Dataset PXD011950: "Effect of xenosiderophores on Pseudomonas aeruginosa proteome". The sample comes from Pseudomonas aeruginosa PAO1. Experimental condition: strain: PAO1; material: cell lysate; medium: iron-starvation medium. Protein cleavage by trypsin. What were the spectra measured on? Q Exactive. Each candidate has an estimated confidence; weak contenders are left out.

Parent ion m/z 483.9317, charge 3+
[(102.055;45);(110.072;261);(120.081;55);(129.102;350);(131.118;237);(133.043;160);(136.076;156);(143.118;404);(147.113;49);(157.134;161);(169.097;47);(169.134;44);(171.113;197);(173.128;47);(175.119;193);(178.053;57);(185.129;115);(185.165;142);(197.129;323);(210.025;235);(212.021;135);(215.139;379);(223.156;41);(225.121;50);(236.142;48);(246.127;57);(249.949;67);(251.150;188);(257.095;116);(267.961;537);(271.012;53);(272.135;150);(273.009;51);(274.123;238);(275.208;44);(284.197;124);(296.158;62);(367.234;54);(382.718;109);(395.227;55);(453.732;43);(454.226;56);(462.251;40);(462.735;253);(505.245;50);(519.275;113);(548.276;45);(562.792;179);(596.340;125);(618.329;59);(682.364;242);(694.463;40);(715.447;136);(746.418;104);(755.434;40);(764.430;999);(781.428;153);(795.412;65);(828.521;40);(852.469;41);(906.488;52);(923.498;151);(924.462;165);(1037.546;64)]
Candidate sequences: {"ELAVLC[Carbamidomethyl]PAGTYKK": "99%"}
Modified residues: carbamidomethylation on C6
Error: +2.4 ppm
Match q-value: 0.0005
Observed mass: 1448.773 Da
Fragment assignments: 102.055 [a1], 129.102 [y1-H2O], 133.043 [C(cam) immonium], 136.076 [Y immonium], 147.113 [y1], 215.139 [a2], 225.121 [b2-H2O], 275.208 [y2], 284.197 [int(LAV)], 296.158 [b3-H2O], 382.718 [y7++], 395.227 [b4-H2O], 453.732 [y8-H2O++], 454.226 [y8-NH3++], 462.735 [y8++], 519.275 [y9++], 596.340 [y5], 618.329 [int(PAGTYK)], 746.418 [y7-H2O], 764.430 [y7], 924.462 [y8], 1037.546 [y9]